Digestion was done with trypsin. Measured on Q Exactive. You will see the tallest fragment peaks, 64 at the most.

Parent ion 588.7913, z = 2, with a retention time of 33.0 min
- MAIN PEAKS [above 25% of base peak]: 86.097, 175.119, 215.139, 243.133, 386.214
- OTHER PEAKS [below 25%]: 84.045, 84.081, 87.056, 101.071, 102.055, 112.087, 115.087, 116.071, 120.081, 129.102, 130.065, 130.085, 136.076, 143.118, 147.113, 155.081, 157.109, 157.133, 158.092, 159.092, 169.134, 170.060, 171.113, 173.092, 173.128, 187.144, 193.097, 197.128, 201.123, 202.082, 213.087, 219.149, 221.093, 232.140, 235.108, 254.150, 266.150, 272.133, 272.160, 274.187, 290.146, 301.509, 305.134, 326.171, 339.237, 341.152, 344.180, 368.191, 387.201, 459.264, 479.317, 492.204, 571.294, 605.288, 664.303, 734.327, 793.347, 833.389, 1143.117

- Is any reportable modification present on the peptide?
  No modification to report.

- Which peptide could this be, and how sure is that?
  IETVEISDDR (prob. 99%)

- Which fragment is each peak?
  - 84.045: imm. E-H2O
- 86.097: imm. L/I
- 102.055: imm. E
- 112.087: imm. R-NH3
- 157.109: y1-H2O
- 158.092: y1-NH3
- 173.128: int TV-CO
- 175.119: y1
- 201.123: int TV
- 215.139: a2
- 243.133: b2
- 272.133: y2-H2O
- 290.146: y2
- 326.171: b3-H2O
- 344.180: b3
- 492.204: y4
- 605.288: y5
- 734.327: y6
- 833.389: y7

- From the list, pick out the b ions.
  b2 and b3.

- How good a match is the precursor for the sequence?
  With a calculated m/z of 588.7908, the error comes to +0.9 ppm.